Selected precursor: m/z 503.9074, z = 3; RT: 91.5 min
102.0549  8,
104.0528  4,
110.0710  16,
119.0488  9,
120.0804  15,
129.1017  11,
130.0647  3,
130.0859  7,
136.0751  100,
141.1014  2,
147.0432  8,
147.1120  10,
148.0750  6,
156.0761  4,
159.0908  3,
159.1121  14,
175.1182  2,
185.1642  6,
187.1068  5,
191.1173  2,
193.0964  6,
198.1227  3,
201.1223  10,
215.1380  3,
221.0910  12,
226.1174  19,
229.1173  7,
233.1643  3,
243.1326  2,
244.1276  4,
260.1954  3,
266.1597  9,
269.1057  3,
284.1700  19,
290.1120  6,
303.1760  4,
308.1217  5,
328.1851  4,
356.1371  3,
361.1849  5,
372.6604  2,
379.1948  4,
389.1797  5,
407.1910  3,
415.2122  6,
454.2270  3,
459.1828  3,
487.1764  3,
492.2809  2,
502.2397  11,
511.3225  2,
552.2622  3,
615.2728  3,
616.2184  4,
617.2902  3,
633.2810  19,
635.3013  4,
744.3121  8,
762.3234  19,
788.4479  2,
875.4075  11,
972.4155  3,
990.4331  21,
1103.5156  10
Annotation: 147.11 [y1+ +K] | 284.17 [y2+ +H] | 415.21 [y3+ +M] | 502.24 [y4+ +S] | 633.28 [y5+ +M] | 762.32 [y6+ +E] | 875.41 [y7+ +I] | 990.43 [y8+ +D] | 1103.52 [y9+ +I] | 552.26 [y9++] | 221.09 [b2+ +YG] | 308.12 [b3+ +S] | 407.19 [b4+ +V] | 635.30 [b6+ +ID] | 129.10 [y1-H2O+] | 130.09 [y1-NH3+] | 266.16 [y2-H2O+] | 615.27 [y5-H2O+] | 744.31 [y6-H2O+] | 372.66 [y6-H2O++] | 972.42 [y8-H2O+] | 290.11 [b3-H2O+] | 389.18 [b4-H2O+] | 617.29 [b6-H2O+] | 193.10 [a2+] | 379.19 [a4+] | 159.11 [SV-CO internal] | 187.11 [SV internal] | 201.12 [ID-CO internal] | 215.14 [IE-CO internal] | 226.12 [GSV-H2O internal] | 229.12 [ID internal] | 243.13 [IE internal] | 244.13 [GSV internal] | 269.11 [MH internal] | 328.19 [VID internal] | 356.14 [SMH internal] | 487.18 [MSMH internal] | 102.05 [immonium E] | 104.05 [immonium M] | 110.07 [immonium H] | 136.08 [immonium Y]
First choice: YGSVIDIEMSMHK (99%)
Mods: none | Precursor error: +0.0 ppm | Share of listed intensity explained: 82% | Bond coverage: 11 of 12 | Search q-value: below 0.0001 | Measured neutral mass: 1508.700 Da | Order not fixed by the main ion series: Y1-G2

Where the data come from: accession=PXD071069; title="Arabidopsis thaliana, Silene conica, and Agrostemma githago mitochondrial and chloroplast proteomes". The sample: organism: Arabidopsis thaliana; strain: Col-0; material: purified chloroplasts from rosette leaves; time: about 9 weeks after sowing; medium: potting mix, short day (10 h light); extract: PreOmics iST lysis, S-trap tryptic digest. The digesting enzyme was trypsin. MS2 spectra: HCD, acquired on Q Exactive HF.